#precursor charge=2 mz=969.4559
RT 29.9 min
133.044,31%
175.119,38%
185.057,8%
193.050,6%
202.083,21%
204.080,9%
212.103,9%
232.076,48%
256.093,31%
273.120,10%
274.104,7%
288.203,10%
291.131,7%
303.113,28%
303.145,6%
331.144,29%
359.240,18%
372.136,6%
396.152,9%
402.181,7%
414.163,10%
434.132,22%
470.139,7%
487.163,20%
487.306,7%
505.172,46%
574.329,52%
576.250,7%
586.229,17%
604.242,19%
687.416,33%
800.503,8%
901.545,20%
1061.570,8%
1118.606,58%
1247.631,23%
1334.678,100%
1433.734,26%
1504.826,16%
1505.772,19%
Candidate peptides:
1. N[Deamidated]SAC[Carbamidomethyl]AVSEGC[Carbamidomethyl]TLLSQALR - near certain, 98%
PTMs: deamidation on N1, carbamidomethylation on C4 and carbamidomethylation on C10
Molecular formula: C77H132N24O30S2
Cleavages seen: 15 of 17
Precursor neutral mass: 1936.897 Da
Interpreted peaks:
133.044,31% "Imm-C(cam)"
175.119,38% "y1"
185.057,8% "b2-H2O"
193.050,6% "n/a"
202.083,21% "n/a"
204.080,9% "AC[Carbamidomethyl]-CO internal"
212.103,9% "n/a"
232.076,48% "AC[Carbamidomethyl] internal"
256.093,31% "b3-H2O"
273.120,10% "n/a"
274.104,7% "b3"
288.203,10% "y2"
291.131,7% "n/a"
303.113,28% "AC[Carbamidomethyl]A internal"
303.145,6% "n/a"
331.144,29% "C[Carbamidomethyl]AV internal"
359.240,18% "y3"
372.136,6% "n/a"
396.152,9% "n/a"
402.181,7% "AC[Carbamidomethyl]AV internal"
414.163,10% "n/a"
434.132,22% "b4"
470.139,7% "n/a"
487.163,20% "b5-H2O"
487.306,7% "y4"
505.172,46% "b5"
574.329,52% "y5"
576.250,7% "a6"
586.229,17% "b6-H2O"
604.242,19% "b6"
687.416,33% "y6"
800.503,8% "y7"
901.545,20% "y8"
1061.570,8% "y9"
1118.606,58% "y10"
1247.631,23% "y11"
1334.678,100% "y12"
1433.734,26% "y13"
1504.826,16% "n/a"
1505.772,19% "n/a"

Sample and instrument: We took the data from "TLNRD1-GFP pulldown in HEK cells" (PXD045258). This sample is of Homo sapiens origin. The sample: strain: HEK293T; material: cell lysate; genotype: transient expression of GFP-TLNRD1; treatment: GFP-TLNRD1 bait; medium: DMEM with 10% fetal bovine serum; extract: GFP-Trap pulldown. The proteins had been digested by trypsin. Instrument: Orbitrap Fusion Lumos; fragmentation: HCD.